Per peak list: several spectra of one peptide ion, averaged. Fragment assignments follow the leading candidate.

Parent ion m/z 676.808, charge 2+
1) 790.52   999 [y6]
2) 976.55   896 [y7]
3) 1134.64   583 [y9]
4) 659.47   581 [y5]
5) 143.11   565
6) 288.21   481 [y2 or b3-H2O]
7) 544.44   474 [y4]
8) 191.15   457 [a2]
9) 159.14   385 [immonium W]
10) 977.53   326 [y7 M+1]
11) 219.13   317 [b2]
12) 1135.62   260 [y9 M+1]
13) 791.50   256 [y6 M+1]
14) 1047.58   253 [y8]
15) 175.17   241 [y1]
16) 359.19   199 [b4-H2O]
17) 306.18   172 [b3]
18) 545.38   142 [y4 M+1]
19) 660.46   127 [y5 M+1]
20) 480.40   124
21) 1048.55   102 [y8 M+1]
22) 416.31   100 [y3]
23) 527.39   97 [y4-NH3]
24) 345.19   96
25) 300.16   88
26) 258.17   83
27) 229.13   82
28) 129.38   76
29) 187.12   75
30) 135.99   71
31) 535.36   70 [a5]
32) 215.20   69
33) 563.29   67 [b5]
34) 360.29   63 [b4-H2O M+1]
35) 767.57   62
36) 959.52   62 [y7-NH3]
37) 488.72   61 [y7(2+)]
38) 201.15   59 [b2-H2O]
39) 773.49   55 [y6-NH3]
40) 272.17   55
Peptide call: SMSAWMDQQLR [firm]
PTMs: none; Formula: C56H89N17O18S2; Calculated mass: 1351.6013 Da

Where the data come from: The sample derives from Zea mays. Fragmentation: HCD. MS2 resolution: low (0.5 m/z tolerance).